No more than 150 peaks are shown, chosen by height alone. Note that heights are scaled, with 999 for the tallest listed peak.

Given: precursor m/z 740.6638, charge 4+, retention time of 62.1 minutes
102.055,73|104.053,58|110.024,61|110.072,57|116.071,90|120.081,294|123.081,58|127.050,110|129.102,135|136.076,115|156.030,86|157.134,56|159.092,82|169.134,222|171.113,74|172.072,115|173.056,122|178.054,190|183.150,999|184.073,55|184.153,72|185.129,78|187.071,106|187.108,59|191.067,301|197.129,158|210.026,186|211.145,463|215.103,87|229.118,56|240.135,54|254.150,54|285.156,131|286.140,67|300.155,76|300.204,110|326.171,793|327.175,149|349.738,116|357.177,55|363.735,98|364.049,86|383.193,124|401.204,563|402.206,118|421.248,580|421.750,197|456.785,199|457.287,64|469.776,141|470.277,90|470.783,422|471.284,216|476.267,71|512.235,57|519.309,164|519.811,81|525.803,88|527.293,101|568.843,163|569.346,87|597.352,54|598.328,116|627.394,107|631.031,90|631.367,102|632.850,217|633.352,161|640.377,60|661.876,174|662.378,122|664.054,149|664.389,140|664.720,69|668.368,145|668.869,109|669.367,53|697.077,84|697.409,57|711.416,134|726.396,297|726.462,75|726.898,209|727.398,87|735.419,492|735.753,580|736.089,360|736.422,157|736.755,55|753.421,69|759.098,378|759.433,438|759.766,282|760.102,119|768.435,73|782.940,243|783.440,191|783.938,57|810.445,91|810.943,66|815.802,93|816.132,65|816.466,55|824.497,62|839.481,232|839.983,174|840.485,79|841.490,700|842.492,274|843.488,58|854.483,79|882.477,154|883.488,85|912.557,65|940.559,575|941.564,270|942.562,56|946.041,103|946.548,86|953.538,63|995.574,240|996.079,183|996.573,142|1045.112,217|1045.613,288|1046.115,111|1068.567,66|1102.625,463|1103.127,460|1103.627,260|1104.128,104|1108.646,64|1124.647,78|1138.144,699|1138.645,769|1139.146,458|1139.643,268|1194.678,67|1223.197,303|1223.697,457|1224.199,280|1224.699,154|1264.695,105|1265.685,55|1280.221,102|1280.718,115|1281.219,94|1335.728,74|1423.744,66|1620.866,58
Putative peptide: KRTGAIVDVPVGEELLGRVVDALGNPIDG
Confidence in the match: 0.99
Modifications: none | Elemental formula: C129H219N37O42 | Calculated monoisotopic mass: 2958.6138 Da | Precursor error: +4.1 ppm | Measured neutral mass: 2958.626 Da | Order not fixed by the main ion series: K1-I6, G17-R18, P26-I27, D28-G29
Labelled peaks: 183.15 [PI-28 internal], 326.17 [PID internal], 1138.65 [b22^2+ M+1], 841.49 [b8], 1138.14 [b22^2+], 735.75 [b21^3+ M+1], 421.25 [b8^2+], 940.56 [b9], 401.20 [y4], 735.42 [b21^3+], 211.15 [PI internal], 1102.63 [b21^2+], 1103.13 [b21^2+ M+1], 1139.15 [b22^2+ M+2], 1223.70 [b24^2+ M+1], 759.43 [b22^3+ M+1], 470.78 [b9^2+], 759.10 [b22^3+], 736.09 [b21^3+ M+2], 1223.20 [b24^2+], 191.07 [y2], 726.40 [b14^2+], 1045.61 [b20^2+ M+1], 759.77 [b22^3+ M+2], 1224.20 [b24^2+ M+2], 842.49 [b8 M+1], 941.56 [b9 M+1], 1139.64 [b22^2+ M+3], 1103.63 [b21^2+ M+2], 782.94 [b15^2+], 995.57 [b19^2+], 839.48 [b16^2+], 169.13 [VP-28 internal], 1045.11 [b20^2+], 471.28 [b9^2+ M+1], 726.90 [b14^2+ M+1], 421.75 [b8^2+ M+1], 783.44 [b15^2+ M+1], 996.08 [b19^2+ M+1], 661.88 [b13^2+], 839.98 [b16^2+ M+1], 519.31 [b10^2+], 568.84 [b11^2+], 197.13 [VP internal], 736.42 [b21^3+ M+3], 1224.70 [b24^2+ M+3], 664.05 [b19^3+], 327.18 [PID internal M+1], 996.57 [b19^2+ M+2], 664.39 [b19^3+ M+1], 285.16 [LGN internal], 383.19 [y4-18], 173.06 [y2-18], 662.38 [b13^2+ M+1], 760.10 [b22^3+ M+3], 402.21 [y4 M+1], 172.07 [GN internal], 1280.72 [b25^2+ M+1], 1046.12 [b20^2+ M+2], 627.39 [b6], 187.07 [GE internal], 1104.13 [b21^2+ M+3], 946.04 [b18^2+], 1280.22 [b25^2+], 631.37 [b18^3+ M+1], 363.74 [b7^2+], 1281.22 [b25^2+ M+2], 815.80 [b24^3+], 810.45 [y16-18^2+], 631.03 [b18^3+], 215.10 [VD internal], 569.35 [b11^2+ M+1], 727.40 [b14^2+ M+2], 946.55 [b18^2+ M+1], 697.08 [b20^3+], 519.81 [b10^2+ M+1], 840.49 [b16^2+ M+2], 185.13 [AI internal], 300.16 [DAL internal], 726.46 [b7], 171.11 [LG internal], 102.06 [imm(E)], 184.15 [PI-28 internal M+1], 664.72 [b19^3+ M+2], 286.14 [y3-18], 1194.68 [b23^2+], 810.94 [y16-18^2+ M+1], 912.56 [a9], 816.13 [b24^3+ M+1], 187.11 [VD-28 internal], 1620.87 [y16-17], 783.94 [b15^2+ M+2], 697.41 [b20^3+ M+1], 512.24 [PVGEE internal], 942.56 [b9 M+2], 229.12 [ID internal], 157.13 [AI-28 internal], 816.47 [b24^3+ M+2], 357.18 [DALG internal], 597.35 [b12^2+], 254.15 [PVG internal]

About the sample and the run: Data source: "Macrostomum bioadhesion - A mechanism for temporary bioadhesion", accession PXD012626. Sample origin: Macrostomum lignano. The proteins underwent Lys-N digestion. Measured on Q Exactive (HCD).